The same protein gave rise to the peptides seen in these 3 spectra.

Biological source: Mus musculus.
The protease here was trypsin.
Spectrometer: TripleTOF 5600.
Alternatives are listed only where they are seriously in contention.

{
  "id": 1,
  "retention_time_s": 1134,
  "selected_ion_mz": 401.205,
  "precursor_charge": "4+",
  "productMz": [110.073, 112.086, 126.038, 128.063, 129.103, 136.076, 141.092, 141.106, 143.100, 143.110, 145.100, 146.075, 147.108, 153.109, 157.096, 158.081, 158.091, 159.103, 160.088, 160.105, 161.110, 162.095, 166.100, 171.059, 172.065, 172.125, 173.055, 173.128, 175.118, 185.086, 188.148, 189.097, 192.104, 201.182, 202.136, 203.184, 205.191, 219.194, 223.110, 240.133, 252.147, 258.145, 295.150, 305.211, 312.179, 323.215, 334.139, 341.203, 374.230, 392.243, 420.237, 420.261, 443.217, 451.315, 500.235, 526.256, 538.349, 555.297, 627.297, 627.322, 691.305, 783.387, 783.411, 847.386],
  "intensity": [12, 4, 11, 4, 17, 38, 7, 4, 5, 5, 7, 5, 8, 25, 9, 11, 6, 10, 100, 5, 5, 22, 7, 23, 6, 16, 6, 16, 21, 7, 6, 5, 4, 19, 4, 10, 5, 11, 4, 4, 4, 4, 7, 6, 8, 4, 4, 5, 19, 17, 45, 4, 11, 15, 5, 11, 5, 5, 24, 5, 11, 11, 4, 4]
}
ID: [iTRAQ8plex]-SYTVGVTM[Oxidation]MHR
Reliability: probable
Peak assignments: 110.073 immonium H, 112.086 immonium R-NH3, 136.076 immonium Y, 158.091 y1-NH3+, 175.118 y1+, 295.150 y2-NH3+, 305.211 whole tag, 312.179 y2+, 392.243 b1+, 443.217 y3+, 526.256 y4-CH4SO+, 627.297 y5-CH4SO+, 691.305 y5+, 783.387 y7-CH4SO+, 847.386 y7+

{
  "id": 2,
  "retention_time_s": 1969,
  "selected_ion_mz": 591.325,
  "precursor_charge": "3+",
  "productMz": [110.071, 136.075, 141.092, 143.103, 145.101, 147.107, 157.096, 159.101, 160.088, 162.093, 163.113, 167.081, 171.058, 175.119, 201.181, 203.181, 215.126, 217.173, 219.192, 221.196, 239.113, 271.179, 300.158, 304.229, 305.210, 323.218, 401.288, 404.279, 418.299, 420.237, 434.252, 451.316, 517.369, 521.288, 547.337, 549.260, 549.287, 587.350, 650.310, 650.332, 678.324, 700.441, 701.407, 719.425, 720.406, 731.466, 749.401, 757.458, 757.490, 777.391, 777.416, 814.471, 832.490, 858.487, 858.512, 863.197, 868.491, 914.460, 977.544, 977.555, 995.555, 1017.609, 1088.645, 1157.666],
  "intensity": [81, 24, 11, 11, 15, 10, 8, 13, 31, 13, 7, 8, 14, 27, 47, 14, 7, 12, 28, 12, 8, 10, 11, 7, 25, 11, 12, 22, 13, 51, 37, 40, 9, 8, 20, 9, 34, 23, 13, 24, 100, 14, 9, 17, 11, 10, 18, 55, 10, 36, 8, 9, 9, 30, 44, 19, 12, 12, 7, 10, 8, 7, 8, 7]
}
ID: [iTRAQ8plex]-DEEVHTGLGELLR
Reliability: probable
Peak assignments: 110.071 immonium H, 175.119 y1+, 239.113 int(HT), 271.179 y2-NH3+, 305.210 whole tag, 401.288 y3+, 420.237 b1+, 521.288 a2+, 549.287 b2+, 587.350 y5+, 650.332 a3+, 678.324 b3+, 700.441 y6+, 749.401 a4+, 757.458 y7+, 777.391 b4+, 858.512 y8+, 914.460 b5+, 977.555 y9-H2O+, 995.555 y9+

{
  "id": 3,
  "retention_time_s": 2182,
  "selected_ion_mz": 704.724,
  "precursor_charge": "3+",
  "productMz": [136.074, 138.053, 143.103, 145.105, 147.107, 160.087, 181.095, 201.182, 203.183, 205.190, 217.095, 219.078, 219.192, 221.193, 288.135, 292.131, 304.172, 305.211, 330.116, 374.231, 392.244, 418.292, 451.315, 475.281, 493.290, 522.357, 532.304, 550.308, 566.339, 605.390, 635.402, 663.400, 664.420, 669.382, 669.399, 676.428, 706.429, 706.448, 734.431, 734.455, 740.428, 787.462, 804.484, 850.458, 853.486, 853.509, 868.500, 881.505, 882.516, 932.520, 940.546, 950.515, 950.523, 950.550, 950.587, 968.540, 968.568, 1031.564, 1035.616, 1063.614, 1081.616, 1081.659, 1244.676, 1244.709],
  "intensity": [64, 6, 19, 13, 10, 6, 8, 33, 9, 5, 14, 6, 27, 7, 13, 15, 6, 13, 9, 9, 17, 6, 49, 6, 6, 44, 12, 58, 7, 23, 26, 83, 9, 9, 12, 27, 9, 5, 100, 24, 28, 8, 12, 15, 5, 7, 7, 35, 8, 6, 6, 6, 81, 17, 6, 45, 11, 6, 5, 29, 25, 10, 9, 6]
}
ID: [iTRAQ8plex]-STGLAFSLYQAM[Oxidation]AK[iTRAQ8plex]
Reliability: secure
Peak assignments: 136.074 immonium Y, 219.078 int(AM[Oxidation]), 292.131 int(YQ), 305.211 whole tag, 392.244 b1+, 451.315 y1+, 475.281 b2-H2O+, 493.290 b2+, 522.357 y2+, 532.304 b3-H2O+, 550.308 b3+, 605.390 y3-CH4SO+, 635.402 a4+, 663.400 b4+, 669.399 y3+, 676.428 y4-CH4SO+, 734.431 b5+, 740.428 y4+, 804.484 y5-CH4SO+, 853.509 a6+, 868.500 y5+, 881.505 b6+, 882.516 b6+ M+1, 940.546 a7+, 950.523 b7-H2O+, 968.540 b7+, 1031.564 y6+, 1063.614 b8-H2O+, 1081.616 b8+, 1244.676 b9+

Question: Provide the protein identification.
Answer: Serpin H1 (Serpinh1, P19324).

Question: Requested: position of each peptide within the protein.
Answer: STGLAFSLYQAMAK (46-59), DEEVHTGLGELLR (103-115), SYTVGVTMMHR (228-238).

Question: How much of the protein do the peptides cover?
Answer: They cover 9% of the protein, 38 of its 417 residues.